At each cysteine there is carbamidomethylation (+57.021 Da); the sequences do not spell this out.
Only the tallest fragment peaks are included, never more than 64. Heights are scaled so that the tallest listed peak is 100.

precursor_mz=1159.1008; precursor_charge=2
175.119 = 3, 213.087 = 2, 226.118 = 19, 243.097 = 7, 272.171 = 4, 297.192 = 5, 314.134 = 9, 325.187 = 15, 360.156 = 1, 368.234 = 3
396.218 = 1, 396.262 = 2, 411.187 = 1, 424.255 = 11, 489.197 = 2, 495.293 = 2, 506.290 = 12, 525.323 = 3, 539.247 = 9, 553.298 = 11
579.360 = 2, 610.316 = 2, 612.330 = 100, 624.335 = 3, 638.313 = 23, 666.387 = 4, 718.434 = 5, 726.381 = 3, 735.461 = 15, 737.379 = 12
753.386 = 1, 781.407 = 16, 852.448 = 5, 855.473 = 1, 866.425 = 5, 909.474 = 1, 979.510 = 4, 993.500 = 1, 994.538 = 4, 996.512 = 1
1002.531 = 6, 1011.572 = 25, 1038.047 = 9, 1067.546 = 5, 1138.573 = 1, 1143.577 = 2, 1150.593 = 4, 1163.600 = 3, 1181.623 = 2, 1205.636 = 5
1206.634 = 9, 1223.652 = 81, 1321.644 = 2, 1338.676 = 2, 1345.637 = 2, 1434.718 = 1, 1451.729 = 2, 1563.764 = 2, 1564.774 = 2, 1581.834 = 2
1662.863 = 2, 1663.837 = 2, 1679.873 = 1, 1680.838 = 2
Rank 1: [+42.0106]-AEAPQVVEIDPDFEPLPRPR
Estimated probability: 0.99
Modified residues: acetylation on the N-terminus | Chemical formula: C104H161N27O33 | Mass error: +5.2 ppm | Share of listed intensity explained: 81% | From protein: Forkhead box protein O1 (FOXO1, Q12778) | Location: 2-21 | Observed mass: 2316.187 Da | Residues the ladder does not order: A1-E2, P11-D12, F13-E14, P15-L16, P17-R18
Assigned peaks:
y1	175.119
y2	272.171
y4	525.323
y6	735.461
y8	1011.572
y10	1223.652
y10++	612.330
y11	1338.676
y12++	726.381
y14	1679.873
y17++	1002.531
y18++	1038.047
b2	243.097
b3	314.134
b4	411.187
b5	539.247
b6	638.313
b7	737.379
b8	866.425
b9	979.510
y6-NH3	718.434
y8-NH3	994.538
y10-H2O	1205.636
y10-NH3	1206.634
y11-NH3	1321.644
a6	610.316
DP internal	213.087
PQ internal	226.118
PQV internal	325.187
PDF internal	360.156
PQVV internal	424.255
PDFE internal	489.197
PQVVE internal	553.298

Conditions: Taxonomy: Homo sapiens. Proteins were digested with trypsin. Fragmentation was carried out by HCD.